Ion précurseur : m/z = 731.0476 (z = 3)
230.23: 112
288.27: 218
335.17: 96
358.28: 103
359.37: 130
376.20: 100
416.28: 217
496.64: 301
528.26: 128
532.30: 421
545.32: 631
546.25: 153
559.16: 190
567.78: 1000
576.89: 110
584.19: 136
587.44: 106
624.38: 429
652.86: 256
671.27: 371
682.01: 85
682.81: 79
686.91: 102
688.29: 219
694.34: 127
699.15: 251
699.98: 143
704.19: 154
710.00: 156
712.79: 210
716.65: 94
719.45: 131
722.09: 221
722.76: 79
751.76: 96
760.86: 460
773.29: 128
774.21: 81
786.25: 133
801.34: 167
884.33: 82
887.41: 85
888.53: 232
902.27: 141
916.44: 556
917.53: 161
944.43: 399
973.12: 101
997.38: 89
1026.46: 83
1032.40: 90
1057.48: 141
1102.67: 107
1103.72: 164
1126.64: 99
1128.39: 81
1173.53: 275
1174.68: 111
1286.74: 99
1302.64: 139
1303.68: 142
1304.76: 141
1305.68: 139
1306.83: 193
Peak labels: y6 at 671.27, y7 +D at 786.25, y8 +T at 887.41, y9 +G at 944.43, y10 +L at 1057.48, y11 +A at 1128.39, y18++ at 888.53, b2 +(tmt)-AD at 416.28, b4 +PA at 584.19, b8++ at 496.64, b9++ +A at 532.30, b10++ +A at 567.78, b11++ +L at 624.38, b12++ +G at 652.86, b14++ +TD at 760.86, b13-H2O++ at 694.34
Potential peptides: {"(tmt)-ADPAAAHEAALGTDPTALNR": 0.90}
Mods: a TMT 6/10/11-plex tag on the N-terminus
Elemental formula: C90[13C]4H152N27[15N]O32
Mass error: -1.0 ppm
Residues whose order the peaks leave open: A1-D2, P3-A4, A5-E8, P15-R20

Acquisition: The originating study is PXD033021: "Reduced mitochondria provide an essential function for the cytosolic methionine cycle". Sample from Paratrimastix pyriformis. The sample: material: cells; tmt channels: differential centrifugation subcellular fractions (LOPIT). The enzyme used for digestion was trypsin. Spectra from Orbitrap Fusion, fragmentation method CID. Expect fragment mass errors of up to 0.5 m/z.